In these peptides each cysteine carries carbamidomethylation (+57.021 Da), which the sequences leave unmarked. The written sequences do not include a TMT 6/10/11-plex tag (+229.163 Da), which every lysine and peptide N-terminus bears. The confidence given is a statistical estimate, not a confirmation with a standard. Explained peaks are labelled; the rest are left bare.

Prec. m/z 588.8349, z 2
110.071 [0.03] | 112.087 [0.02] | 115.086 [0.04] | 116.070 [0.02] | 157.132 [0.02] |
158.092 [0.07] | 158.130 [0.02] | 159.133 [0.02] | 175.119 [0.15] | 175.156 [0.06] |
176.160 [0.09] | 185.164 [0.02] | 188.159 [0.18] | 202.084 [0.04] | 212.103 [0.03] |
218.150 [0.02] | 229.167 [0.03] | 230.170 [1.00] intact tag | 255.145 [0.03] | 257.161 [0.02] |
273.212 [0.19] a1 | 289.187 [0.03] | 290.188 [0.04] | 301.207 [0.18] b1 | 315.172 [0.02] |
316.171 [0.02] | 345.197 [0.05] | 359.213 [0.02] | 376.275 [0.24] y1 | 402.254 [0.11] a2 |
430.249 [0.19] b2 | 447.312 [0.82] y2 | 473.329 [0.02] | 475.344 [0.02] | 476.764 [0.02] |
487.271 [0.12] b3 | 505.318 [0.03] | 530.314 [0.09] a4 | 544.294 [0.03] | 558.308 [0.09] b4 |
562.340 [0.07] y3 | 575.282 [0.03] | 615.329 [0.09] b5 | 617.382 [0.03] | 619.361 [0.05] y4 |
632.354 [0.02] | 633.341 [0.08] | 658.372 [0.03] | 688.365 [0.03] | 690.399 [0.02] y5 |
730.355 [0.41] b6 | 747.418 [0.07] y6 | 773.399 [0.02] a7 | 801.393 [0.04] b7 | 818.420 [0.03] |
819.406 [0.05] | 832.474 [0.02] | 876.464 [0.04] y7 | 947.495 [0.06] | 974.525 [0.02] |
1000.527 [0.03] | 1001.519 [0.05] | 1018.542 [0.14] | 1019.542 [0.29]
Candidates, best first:
#1 AEGAGDAK 99%
Mods: only the fixed ones
Calculated mass: 1175.6552 Da
Share of listed intensity explained: 64%
Bond coverage: 7 of 7
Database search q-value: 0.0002
Protein match: Non-histone chromosomal protein HMG-17 (HMGN2, P05204)
Species: Homo sapiens
Observed mass: 1175.655 Da
Residues the ladder does not order: none

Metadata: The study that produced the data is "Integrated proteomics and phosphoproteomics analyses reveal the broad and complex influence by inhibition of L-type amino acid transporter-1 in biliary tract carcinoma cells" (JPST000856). Source organism: Homo sapiens. Sample conditions: strain: KKU-100; material: biliary tract cancer cells; extract: whole proteome. Proteins were cut into peptides with trypsin. Which instrument? Q Exactive.